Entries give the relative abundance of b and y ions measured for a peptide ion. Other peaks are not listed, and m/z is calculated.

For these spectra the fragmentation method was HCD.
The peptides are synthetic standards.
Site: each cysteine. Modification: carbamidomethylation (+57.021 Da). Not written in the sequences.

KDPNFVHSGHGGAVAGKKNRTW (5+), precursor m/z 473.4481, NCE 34
peak 205.0972 I=13 = y1
peak 244.1292 I=21 = b2
peak 306.1448 I=6 = y2
peak 341.1819 I=4 = b3
peak 352.6956 I=17 = y5^2
peak 353.8734 I=4 = y9^3
peak 373.8492 I=11 = b10^3
peak 392.8564 I=6 = b11^3
peak 396.5596 I=4 = y11^3
peak 435.5425 I=6 = b13^3
peak 445.2538 I=28 = y7^2
peak 455.2249 I=36 = b4
peak 461.2531 I=28 = y13^3
peak 462.2459 I=23 = y3
peak 480.2603 I=11 = y14^3
peak 480.7723 I=68 = y8^2
peak 491.7407 I=4 = b9^2
peak 492.2444 I=4 = b15^3
peak 509.2709 I=42 = y15^3
peak 530.3065 I=30 = y9^2
peak 554.9572 I=100 = y16^3
peak 565.8251 I=15 = y10^2
peak 576.2889 I=81 = y4
peak 587.9800 I=15 = y17^3
peak 594.3358 I=25 = y11^2
peak 602.2933 I=47 = b5
peak 622.8466 I=64 = y12^2
peak 637.0029 I=21 = y18^3
peak 652.8102 I=11 = b13^2
peak 675.0172 I=23 = y19^3
peak 691.3760 I=17 = y13^2
peak 701.3617 I=6 = b6
peak 704.3839 I=72 = y5
peak 719.8867 I=30 = y14^2
peak 720.3787 I=23 = b21^3
peak 763.4028 I=51 = y15^2
peak 831.9322 I=13 = y16^2
peak 889.5002 I=34 = y7
peak 960.5374 I=28 = y8
peak 1059.6058 I=4 = y9
peak 1244.6858 I=4 = y12

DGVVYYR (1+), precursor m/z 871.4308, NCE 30
peak 175.1190 I=20 = y1
peak 272.1241 I=23 = b3
peak 338.1823 I=5 = y2
peak 371.1925 I=16 = b4
peak 501.2456 I=6 = y3
peak 534.2559 I=5 = b5
peak 600.3140 I=6 = y4
peak 756.4039 I=100 = y6

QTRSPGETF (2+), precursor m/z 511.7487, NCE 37
peak 166.0863 I=100 = y1
peak 267.1339 I=48 = y2
peak 378.6854 I=3 = b7^2
peak 386.2146 I=10 = b3
peak 397.1956 I=3 = y7^2
peak 473.2467 I=8 = b4
peak 627.3209 I=22 = b6
peak 756.3635 I=91 = b7
peak 793.3839 I=8 = y7
peak 857.4112 I=15 = b8
peak 894.4316 I=7 = y8

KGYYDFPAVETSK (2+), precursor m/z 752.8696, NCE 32
peak 147.1128 I=29 = y1
peak 186.1237 I=14 = b2
peak 234.1448 I=48 = y2
peak 335.1925 I=55 = y3
peak 349.1870 I=25 = b3
peak 436.2029 I=6 = b7^2
peak 464.2351 I=44 = y4
peak 471.7214 I=6 = b8^2
peak 512.2504 I=24 = b4
peak 521.2556 I=3 = b9^2
peak 563.3035 I=19 = y5
peak 627.2773 I=40 = b5
peak 634.3406 I=9 = y6
peak 636.3008 I=2 = b11^2
peak 731.3934 I=100 = y7
peak 774.3457 I=44 = b6
peak 871.3985 I=3 = b7
peak 878.4618 I=58 = y8
peak 942.4356 I=44 = b8
peak 993.4888 I=40 = y9
peak 1041.5040 I=35 = b9
peak 1156.5521 I=33 = y10
peak 1170.5466 I=26 = b10
peak 1271.5942 I=8 = b11
peak 1319.6154 I=13 = y11
peak 1358.6263 I=8 = b12
peak 1376.6368 I=32 = y12

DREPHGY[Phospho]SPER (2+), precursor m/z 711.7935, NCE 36
peak 175.1190 I=52 = y1
peak 272.1353 I=21 = b2
peak 401.1779 I=35 = b3
peak 463.1818 I=7 = y7^2
peak 488.2463 I=8 = y4
peak 511.7082 I=21 = y8^2
peak 635.2896 I=17 = b5
peak 654.2800 I=100 = y10^2
peak 692.3110 I=6 = b6
peak 788.2975 I=29 = y6
peak 925.3564 I=6 = y7
peak 935.3407 I=17 = b7
peak 1022.4091 I=74 = y8
peak 1248.4681 I=16 = b10

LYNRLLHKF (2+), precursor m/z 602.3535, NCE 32
peak 166.0863 I=17 = y1
peak 277.1547 I=12 = b2
peak 294.1812 I=49 = y2
peak 431.2401 I=17 = y3
peak 455.7665 I=19 = b7^2
peak 464.2798 I=8 = y7^2
peak 519.8140 I=100 = b8^2
peak 545.8115 I=7 = y8^2
peak 547.2987 I=12 = b4
peak 660.3828 I=15 = b5
peak 773.4669 I=64 = b6
peak 910.5258 I=92 = b7
peak 927.5523 I=10 = y7
peak 1090.6156 I=8 = y8